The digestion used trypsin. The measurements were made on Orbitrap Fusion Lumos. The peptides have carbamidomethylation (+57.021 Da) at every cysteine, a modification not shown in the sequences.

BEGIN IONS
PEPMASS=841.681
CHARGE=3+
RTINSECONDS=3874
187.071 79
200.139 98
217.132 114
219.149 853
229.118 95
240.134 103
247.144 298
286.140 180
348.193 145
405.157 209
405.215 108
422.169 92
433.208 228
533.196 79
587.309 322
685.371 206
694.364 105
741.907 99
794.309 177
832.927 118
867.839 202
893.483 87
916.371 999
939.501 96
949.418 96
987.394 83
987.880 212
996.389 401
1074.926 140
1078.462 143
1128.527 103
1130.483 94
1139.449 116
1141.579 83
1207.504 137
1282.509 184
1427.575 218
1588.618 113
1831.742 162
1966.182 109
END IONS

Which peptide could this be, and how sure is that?
FVEGVCPFCGYEEARGDQCDK 99%

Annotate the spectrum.
y15^2 916.371
a2 219.149
y16^2 996.389
b2 247.144
b4 433.208
y12 1427.575
y16-NH3^2 987.880
internal-CPF 405.157
y14^2 867.839
internal-VEG 286.140
y13^2 794.309
y15 1831.742
a3 348.193
y9 1078.462
y10 1207.504
a4 405.215
y8 949.418
internal-VE 229.118
y3 422.169
b17^2 987.394
internal-EG 187.071
y4-NH3 533.196

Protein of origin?
Methionine--tRNA ligase, cytoplasmic (MARS1, P56192), residues 400 to 420.